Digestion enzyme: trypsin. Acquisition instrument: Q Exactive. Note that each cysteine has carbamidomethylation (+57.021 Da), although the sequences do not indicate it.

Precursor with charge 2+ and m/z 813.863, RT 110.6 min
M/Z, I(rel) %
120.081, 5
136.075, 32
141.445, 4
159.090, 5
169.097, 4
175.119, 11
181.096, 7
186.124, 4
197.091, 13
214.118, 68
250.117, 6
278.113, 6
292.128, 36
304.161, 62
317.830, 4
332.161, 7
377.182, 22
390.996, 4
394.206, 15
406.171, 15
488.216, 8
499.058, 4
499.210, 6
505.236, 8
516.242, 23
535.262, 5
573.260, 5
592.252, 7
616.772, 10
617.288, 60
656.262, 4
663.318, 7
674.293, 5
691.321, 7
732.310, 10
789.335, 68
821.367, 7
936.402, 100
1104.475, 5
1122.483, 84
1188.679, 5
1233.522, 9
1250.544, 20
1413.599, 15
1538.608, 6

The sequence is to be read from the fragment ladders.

The precursor has m/z 813.863 and charge 2+, which gives a neutral mass of 1625.711 Da.

y series read C-terminus first; origin at water plus a proton (19.018):
y1 175.119: +156.101 = R
y2 304.161: +129.042 = E
y4 516.242: +212.081 = a gap, perhaps D + P
y5 617.288: +101.046 = T
y6 732.310: +115.022 = D
y7 789.335: +57.025 = G
y8 936.402: +147.067 = F
y9 1122.483: +186.081 = W
y10 1250.544: +128.061 = Q
y11 1413.599: +163.055 = Y
Delta (MH+ - last y): 213.12 = a gap, perhaps G + R, or N + V

Take a proton (1.007) as the start and read the b series from the N-terminus:
b2 214.118: +213.111 = a gap, perhaps G + R, or N + V
b3 377.182: +163.064 = Y
b4 505.236: +128.054 = Q
b5 691.321: +186.085 = W

Result: <213.111>YQWFGDT<212.081>ER, incomplete where a mass is shown.

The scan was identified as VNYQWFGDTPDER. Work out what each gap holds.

The gap of 213.111 is VN, calculated 213.111.
The gap of 212.081 is PD, calculated 212.080.
The peptide's calculated mass is 1625.711 Da.

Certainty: 99%
Ions assigned: imm(F) (120.081), imm(Y) (136.075), imm(W) (159.090), y1 (175.119), a2 (186.124), b2-NH3 (197.091), b2 (214.118), internal-NY-CO (250.117), internal-NY (278.113), internal-YQ (292.128), y2 (304.161), b3 (377.182), internal-NYQ (406.171), b4-NH3 (488.216), y4-NH3 (499.210), b4 (505.236), y4 (516.242), internal-NYQW (592.252), y10-H2O²⁺ (616.772), y5 (617.288), b5-NH3 (674.293), b5 (691.321), y6 (732.310), y7 (789.335), b6-NH3 (821.367), y8 (936.402), y9-H2O (1104.475), y9 (1122.483), y10-NH3 (1233.522), y10 (1250.544), y11 (1413.599)